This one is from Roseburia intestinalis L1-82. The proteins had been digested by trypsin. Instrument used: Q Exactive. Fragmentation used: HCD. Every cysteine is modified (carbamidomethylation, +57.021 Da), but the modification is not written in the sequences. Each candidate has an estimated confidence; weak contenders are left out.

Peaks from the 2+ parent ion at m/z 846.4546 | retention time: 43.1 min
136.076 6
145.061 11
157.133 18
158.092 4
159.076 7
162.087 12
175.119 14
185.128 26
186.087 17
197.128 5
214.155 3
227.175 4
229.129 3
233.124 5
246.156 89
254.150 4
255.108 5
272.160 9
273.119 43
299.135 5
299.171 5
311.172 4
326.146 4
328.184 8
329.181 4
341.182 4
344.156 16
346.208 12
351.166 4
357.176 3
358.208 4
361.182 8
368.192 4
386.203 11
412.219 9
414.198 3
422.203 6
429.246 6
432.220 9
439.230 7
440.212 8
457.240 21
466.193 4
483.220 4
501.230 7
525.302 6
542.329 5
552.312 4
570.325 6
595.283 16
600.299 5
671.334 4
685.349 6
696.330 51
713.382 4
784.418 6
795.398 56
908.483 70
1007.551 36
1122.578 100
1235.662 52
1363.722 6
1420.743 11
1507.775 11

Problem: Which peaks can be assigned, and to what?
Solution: [(175.119, "y1 +R"), (246.156, "y2 +A"), (361.182, "y3 +D"), (432.220, "y4 +A"), (595.283, "y5 +Y"), (696.330, "y6 +T"), (795.398, "y7 +V"), (908.483, "y8 +L"), (1007.551, "y9 +V"), (1122.578, "y10 +D"), (1235.662, "y11 +I"), (1363.722, "y12 +Q"), (1420.743, "y13 +G"), (1507.775, "y14 +S"), (185.128, "b2 +LA"), (272.160, "b3 +S"), (329.181, "b4 +G"), (457.240, "b5 +Q"), (570.325, "b6 +I"), (685.349, "b7 +D"), (784.418, "b8 +V"), (158.092, "y1-NH3"), (229.129, "y2-NH3"), (344.156, "y3-NH3"), (254.150, "b3-H2O"), (311.172, "b4-H2O"), (439.230, "b5-H2O"), (440.212, "b5-NH3"), (552.312, "b6-H2O"), (157.133, "a2"), (429.246, "a5"), (542.329, "a6"), (145.061, "SG internal"), (159.076, "AS internal"), (186.087, "GQ internal"), (255.108, "SGQ-H2O internal"), (273.119, "SGQ internal"), (299.171, "GQI internal"), (328.184, "IDV internal"), (357.176, "QID internal"), (386.203, "SGQI internal"), (414.198, "GQID internal"), (136.076, "Imm-Y")]

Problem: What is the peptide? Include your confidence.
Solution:
  LASGQIDVLVTYADAR, very strong